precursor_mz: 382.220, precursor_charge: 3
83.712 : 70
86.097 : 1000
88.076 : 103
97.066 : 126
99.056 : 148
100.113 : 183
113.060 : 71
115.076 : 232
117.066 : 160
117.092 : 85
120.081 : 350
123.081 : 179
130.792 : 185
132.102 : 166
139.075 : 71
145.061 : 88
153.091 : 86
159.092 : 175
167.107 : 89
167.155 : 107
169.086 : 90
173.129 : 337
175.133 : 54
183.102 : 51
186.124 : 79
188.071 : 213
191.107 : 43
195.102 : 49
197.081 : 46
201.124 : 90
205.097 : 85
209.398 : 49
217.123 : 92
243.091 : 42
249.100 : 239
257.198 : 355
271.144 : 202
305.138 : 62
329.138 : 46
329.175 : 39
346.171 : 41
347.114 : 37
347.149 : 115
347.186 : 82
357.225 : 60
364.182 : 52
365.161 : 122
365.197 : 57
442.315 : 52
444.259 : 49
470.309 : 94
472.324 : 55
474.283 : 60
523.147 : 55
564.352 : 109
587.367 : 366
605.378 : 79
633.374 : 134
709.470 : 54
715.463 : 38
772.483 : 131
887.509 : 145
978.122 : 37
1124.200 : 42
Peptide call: GSLDGKLRLW [very high]
Monoisotopic mass: 1143.6400 Da
Share of listed intensity explained: 29%
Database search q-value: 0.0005
Observed mass: 1143.638 Da
Fragment ions: 205.097: y1, 474.283: y3, 587.367: y4, 715.463: y5, 772.483: y6, 887.509: y7, 444.259: y7^2+, 145.061: b2, 117.066: a2, 86.097: imm L/I, 159.092: imm W

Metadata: Source species: Homo sapiens. Sample conditions: material: leukemic blasts; clinical group: acute myeloid leukemia; extract: MHC class I peptides. The spectra come from peptides that were not subjected to protease digestion. Instrument for these spectra: Q Exactive HF.